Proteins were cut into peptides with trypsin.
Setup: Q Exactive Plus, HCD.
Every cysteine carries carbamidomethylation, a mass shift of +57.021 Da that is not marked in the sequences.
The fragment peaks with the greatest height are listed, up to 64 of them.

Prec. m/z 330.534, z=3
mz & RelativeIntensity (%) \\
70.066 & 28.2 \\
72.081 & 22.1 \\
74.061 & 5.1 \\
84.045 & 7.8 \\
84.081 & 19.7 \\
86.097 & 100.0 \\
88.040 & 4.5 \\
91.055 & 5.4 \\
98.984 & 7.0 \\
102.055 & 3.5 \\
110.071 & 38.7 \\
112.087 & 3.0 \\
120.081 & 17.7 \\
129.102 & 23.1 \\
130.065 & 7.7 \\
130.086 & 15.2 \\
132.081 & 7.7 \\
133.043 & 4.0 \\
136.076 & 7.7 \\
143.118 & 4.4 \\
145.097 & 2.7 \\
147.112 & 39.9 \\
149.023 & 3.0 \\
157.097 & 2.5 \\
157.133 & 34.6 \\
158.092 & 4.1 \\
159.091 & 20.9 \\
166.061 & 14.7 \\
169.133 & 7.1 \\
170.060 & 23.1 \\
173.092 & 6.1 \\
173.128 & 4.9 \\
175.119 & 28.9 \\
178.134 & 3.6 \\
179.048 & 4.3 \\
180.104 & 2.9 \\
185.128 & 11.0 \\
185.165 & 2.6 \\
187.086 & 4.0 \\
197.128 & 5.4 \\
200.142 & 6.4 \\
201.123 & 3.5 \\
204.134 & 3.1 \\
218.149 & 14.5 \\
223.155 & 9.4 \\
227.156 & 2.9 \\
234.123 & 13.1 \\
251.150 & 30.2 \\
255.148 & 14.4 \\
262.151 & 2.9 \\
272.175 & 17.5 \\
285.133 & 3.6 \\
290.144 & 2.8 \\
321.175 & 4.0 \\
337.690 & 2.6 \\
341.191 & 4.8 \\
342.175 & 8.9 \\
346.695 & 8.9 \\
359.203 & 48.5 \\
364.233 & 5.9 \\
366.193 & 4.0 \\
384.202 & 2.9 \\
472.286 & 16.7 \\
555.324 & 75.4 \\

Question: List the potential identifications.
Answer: ALLHPVPSR
Confidence: 0.99

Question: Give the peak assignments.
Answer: 175.119 is y1 | 262.151 is y2 | 359.203 is y3 | 180.104 is y3²⁺ | 555.324 is y5 | 346.695 is y6²⁺ | 185.128 is b2 | 158.092 is y1-NH3 | 341.191 is y3-H2O | 342.175 is y3-NH3 | 337.690 is y6-H2O²⁺ | 157.133 is a2 | 169.133 is PV-CO internal | 197.128 is PV internal | 223.155 is LH-CO internal | 251.150 is LH internal | 364.233 is LLH internal | 70.066 is imm P | 72.081 is imm V | 86.097 is imm L/I | 110.071 is imm H | 112.087 is imm R-NH3

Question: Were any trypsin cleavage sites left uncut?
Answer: None were missed.

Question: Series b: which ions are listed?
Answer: b2.

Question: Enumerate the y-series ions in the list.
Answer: y1, y2, y3, y5 and y6.

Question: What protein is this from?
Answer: Elongator complex protein 5 (Elp5, Q99L85), residues 266 to 274.